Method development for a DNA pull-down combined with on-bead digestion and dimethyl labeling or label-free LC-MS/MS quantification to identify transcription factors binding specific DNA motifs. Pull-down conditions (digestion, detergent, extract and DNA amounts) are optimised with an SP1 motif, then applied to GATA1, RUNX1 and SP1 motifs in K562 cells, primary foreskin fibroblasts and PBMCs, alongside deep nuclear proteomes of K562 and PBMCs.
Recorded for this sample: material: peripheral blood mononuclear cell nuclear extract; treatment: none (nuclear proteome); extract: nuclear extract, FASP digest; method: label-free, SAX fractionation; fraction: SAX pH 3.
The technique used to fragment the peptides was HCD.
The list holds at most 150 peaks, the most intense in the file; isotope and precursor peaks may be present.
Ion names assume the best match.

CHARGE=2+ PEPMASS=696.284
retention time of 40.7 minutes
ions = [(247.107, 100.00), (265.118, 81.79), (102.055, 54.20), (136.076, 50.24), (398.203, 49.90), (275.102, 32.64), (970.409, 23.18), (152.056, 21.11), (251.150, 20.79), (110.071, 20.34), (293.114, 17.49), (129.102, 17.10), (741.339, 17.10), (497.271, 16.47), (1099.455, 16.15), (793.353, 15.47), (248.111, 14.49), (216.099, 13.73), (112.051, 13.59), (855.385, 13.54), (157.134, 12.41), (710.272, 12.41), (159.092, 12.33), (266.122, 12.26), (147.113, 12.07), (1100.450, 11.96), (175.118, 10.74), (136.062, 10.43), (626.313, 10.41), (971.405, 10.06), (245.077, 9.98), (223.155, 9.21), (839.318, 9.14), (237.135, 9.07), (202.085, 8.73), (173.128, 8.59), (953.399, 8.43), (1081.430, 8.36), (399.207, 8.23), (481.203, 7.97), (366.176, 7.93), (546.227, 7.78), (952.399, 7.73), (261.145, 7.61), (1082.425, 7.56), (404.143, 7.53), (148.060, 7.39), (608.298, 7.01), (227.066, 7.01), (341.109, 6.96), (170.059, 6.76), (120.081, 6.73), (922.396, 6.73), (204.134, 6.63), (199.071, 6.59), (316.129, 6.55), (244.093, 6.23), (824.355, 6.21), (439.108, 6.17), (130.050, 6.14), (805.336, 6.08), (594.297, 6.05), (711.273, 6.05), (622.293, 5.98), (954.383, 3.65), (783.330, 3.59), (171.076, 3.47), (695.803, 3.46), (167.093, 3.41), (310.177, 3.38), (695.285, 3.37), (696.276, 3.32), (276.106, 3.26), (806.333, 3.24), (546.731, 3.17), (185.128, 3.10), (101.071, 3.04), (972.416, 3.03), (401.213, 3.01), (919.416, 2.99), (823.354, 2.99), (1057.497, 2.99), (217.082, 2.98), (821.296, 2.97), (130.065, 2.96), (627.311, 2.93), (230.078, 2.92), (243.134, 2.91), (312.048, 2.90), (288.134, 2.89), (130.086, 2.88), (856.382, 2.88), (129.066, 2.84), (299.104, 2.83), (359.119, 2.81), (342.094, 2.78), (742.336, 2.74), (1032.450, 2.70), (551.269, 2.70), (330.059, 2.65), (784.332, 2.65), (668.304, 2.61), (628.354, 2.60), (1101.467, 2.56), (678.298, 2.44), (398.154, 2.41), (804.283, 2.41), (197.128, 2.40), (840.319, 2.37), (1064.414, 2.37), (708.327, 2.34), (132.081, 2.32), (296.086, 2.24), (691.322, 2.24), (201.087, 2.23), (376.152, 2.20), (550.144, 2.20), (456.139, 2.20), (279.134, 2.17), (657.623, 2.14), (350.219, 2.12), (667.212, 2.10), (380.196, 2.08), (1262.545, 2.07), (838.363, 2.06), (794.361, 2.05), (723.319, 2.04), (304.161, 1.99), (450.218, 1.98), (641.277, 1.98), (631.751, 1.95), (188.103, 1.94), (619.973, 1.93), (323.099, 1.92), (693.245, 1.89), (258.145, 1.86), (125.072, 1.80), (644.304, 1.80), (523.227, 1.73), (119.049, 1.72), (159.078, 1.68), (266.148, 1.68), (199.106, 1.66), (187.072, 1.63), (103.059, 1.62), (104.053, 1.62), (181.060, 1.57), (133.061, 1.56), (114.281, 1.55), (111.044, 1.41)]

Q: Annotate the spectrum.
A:
265.118 → a2
102.055 → a1
136.076 → immonium Y
398.203 → y3
275.102 → b2-H2O
970.409 → y8
251.150 → internal-HI
110.071 → immonium H
293.114 → b2
741.339 → y6
497.271 → y4
1099.455 → y9
855.385 → y7
266.122 → a2 M+1
1100.450 → y9 M+1
626.313 → y5
971.405 → y8 M+1
245.077 → internal-ED
223.155 → internal-HI-CO
237.135 → internal-VH
953.399 → y8-H2O M+1
1081.430 → y9-H2O
399.207 → y3 M+1
481.203 → internal-DEVH
366.176 → internal-EVH
952.399 → y8-H2O
261.145 → y2
1082.425 → y9-H2O M+1
404.143 → b3-H2O
148.060 → y1
608.298 → y5-H2O
227.066 → internal-ED-H2O
341.109 → internal-EDN-H2O
130.050 → y1-H2O
276.106 → b2-H2O M+1
972.416 → y8 M+2
217.082 → internal-ED-CO
627.311 → y5 M+1
230.078 → internal-DN
243.134 → y2-H2O
856.382 → y7 M+1
359.119 → internal-EDN
742.336 → y6 M+1
350.219 → internal-VHI
380.196 → y3-H2O
838.363 → y7-NH3
103.059 → a1 M+1

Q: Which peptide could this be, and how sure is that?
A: EYEDNDEVHIE
Estimated probability: 0.99

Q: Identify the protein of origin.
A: Cleavage and polyadenylation specificity factor subunit 3 (CPSF3, Q9UKF6), residues 434 to 444.

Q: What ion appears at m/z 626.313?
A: The ion at m/z 626.313 is y5, corresponding to the last 5 residues (EVHIE), charge 1+.

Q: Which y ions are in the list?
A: y1, y2, y3, y4, y5, y6, y7, y8 and y9.